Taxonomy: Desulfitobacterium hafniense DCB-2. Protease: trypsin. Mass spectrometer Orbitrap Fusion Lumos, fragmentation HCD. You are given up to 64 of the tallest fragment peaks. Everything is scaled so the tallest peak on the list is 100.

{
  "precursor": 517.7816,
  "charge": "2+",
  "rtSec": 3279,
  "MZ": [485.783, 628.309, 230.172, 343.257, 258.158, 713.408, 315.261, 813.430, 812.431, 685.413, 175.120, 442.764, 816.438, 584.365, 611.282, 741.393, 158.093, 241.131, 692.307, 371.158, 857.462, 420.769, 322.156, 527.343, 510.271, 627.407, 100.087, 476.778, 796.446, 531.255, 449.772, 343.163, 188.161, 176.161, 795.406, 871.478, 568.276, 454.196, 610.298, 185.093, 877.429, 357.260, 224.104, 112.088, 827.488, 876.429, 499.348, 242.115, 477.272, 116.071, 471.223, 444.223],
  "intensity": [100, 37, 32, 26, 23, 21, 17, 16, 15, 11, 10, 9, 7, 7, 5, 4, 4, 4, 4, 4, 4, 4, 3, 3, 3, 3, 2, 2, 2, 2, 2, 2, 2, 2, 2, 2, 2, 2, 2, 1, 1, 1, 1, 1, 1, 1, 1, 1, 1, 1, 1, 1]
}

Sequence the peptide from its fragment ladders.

Precursor (2+) at m/z 517.7816: neutral mass 1033.549 Da.

In the y series, reading runs from the C-terminus and begins at water plus a proton (19.018):
y1 175.120: +156.102 = R
y2 322.156: +147.036 = M(+15.99)
y(n) 692.307: +370.151 = an unresolved gap
From the last y ion up to MH+: 342.25 = L/I with the terminal +229.16

b ions read from the N-terminal end; the starting point is a proton (1.007):
b1 343.257: +342.250 = L/I with the terminal +229.16
b3 527.343: +184.086 = a gap, perhaps P + S
b4 584.365: +57.022 = G
b5 713.408: +129.043 = E
End of the b ladder to MH+ - H2O: 303.14 = a gap, perhaps M(+15.99) + R

Result: (tmt)-L[184.086]GEM(ox)R, incomplete where a mass is shown. L is written for L/I.

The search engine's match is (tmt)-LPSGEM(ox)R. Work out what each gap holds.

PS accounts for the 184.086 gap (calc. 184.085).
Total: 1033.543 Da calculated, 1033.549 Da from the precursor.

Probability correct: 0.99
Assignments: 175.120 is y(1) | 322.156 is y(2) | 692.307 is y(6) | 343.257 is b(1) | 527.343 is b(3) | 584.365 is b(4) | 713.408 is b(5) | 158.093 is y(1)-NH3 | 258.158 is y(2)-CH4SO | 444.223 is y(4)-CH4SO | 531.255 is y(5)-CH4SO | 628.309 is y(6)-CH4SO | 796.446 is b(6)-CH4SO | 315.261 is a(1) | 499.348 is a(3) | 685.413 is a(5) | 485.783 is precursor-CH4SO 2+ | 224.104 is internal-PSG-H2O | 242.115 is internal-PSG | 371.158 is internal-PSGE | 112.088 is immonium R-NH3 | 230.172 is tag ion